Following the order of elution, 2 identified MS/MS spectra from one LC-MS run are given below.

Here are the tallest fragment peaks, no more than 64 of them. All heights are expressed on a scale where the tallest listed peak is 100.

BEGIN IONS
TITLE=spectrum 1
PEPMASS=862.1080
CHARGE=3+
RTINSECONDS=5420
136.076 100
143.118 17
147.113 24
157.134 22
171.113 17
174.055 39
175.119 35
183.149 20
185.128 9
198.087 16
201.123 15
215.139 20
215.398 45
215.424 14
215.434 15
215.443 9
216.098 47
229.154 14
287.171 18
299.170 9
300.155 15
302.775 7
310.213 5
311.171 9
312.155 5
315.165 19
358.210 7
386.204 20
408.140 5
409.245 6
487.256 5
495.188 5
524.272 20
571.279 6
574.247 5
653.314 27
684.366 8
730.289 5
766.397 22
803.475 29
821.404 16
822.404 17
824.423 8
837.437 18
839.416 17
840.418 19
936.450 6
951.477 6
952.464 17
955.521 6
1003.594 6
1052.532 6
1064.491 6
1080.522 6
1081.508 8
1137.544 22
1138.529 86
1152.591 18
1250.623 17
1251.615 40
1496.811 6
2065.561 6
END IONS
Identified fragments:
147.113: y1+
409.245: y3+
524.272: y4+
653.314: y5+
766.397: y6+
837.437: y7+
951.477: y8+
1080.522: y9+
1137.544: y10+
1250.623: y11+
216.098: b3+
315.165: b4+
386.204: b5+
571.279: b7+
684.366: b8+
955.521: b11+
229.154: y2-NH3+
198.087: b3-H2O+
824.423: b10-H2O+
1052.532: b12-NH3+
1152.591: b13-H2O+
287.171: a4+
358.210: a5+
299.170: internal VAQ
300.155: internal IGE
408.140: internal EDY
136.076: Y immonium
Sequence: SGAVAQGLSAINTYIGENAIEDYVK selected as M+1
Match confidence: strong
Other candidates: SGAVAQGLSAINTYIGEN(+0.98)AIEDYVK [very weak]

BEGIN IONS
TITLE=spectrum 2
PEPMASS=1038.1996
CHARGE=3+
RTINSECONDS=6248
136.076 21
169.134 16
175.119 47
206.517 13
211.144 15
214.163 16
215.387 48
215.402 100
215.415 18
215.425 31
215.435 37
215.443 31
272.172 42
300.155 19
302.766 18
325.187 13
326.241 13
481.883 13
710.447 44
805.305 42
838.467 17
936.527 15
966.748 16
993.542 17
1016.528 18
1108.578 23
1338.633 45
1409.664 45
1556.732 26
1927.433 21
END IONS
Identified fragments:
175.119: y1+
272.172: y2+
936.527: y8+
993.542: y9+
1108.578: y10+
1338.633: y12+
1409.664: y13+
1556.732: y14+
300.155: b3+
Sequence: AEVKAPQSAFALQTIFADDN(+0.98)GVFTFGIPR selected as M+1
Match confidence: strong

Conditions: Cleaved with trypsin. Instrument of acquisition: Q Exactive.